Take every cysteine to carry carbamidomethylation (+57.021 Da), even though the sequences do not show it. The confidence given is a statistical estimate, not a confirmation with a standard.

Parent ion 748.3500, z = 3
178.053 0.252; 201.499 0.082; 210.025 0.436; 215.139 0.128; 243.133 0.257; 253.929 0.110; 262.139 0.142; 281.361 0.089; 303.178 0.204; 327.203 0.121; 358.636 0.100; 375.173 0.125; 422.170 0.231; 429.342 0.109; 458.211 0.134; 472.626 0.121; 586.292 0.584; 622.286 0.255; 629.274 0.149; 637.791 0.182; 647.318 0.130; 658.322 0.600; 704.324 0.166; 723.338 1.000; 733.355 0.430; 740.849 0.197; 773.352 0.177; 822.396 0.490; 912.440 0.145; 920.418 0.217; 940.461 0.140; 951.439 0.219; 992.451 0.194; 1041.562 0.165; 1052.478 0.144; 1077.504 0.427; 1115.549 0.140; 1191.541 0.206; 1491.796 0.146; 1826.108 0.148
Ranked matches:
* LEAPRDYTMNTEVTTVCDK: 99%
Precursor error: +1.6 ppm; Share of listed intensity explained: 42%; From protein: Vitellogenin-1 (vit-1, P55155); Position in protein: 1086-1104; Taxon: Caenorhabditis elegans; Precursor neutral mass: 2242.028 Da; Order taken from the database: L1-E2, A3-M9, T15-V16, D18-K19
Peak assignments:
178.053 0.252 ?; 201.499 0.082 ?; 210.025 0.436 ?; 215.139 0.128 a2+; 243.133 0.257 b2+; 253.929 0.110 ?; 262.139 0.142 y2+; 281.361 0.089 ?; 303.178 0.204 ?; 327.203 0.121 ?; 358.636 0.100 ?; 375.173 0.125 ?; 422.170 0.231 y3+; 429.342 0.109 ?; 458.211 0.134 ?; 472.626 0.121 ?; 586.292 0.584 ?; 622.286 0.255 y5+; 629.274 0.149 ?; 637.791 0.182 b11-H2O++; 647.318 0.130 ?; 658.322 0.600 ?; 704.324 0.166 ?; 723.338 1.000 y6+; 733.355 0.430 ?; 740.849 0.197 ?; 773.352 0.177 ?; 822.396 0.490 y7+; 912.440 0.145 ?; 920.418 0.217 ?; 940.461 0.140 ?; 951.439 0.219 y8+; 992.451 0.194 y17-NH3++; 1041.562 0.165 ?; 1052.478 0.144 y9+; 1077.504 0.427 b9+; 1115.549 0.140 ?; 1191.541 0.206 b10+; 1491.796 0.146 ?; 1826.108 0.148 ?

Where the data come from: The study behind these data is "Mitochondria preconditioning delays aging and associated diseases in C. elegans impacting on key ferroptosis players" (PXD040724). The sample derives from Caenorhabditis elegans. The sample: material: whole worms; extract: tryptic digest of worm lysate. The protease here was trypsin. Which instrument? Q Exactive.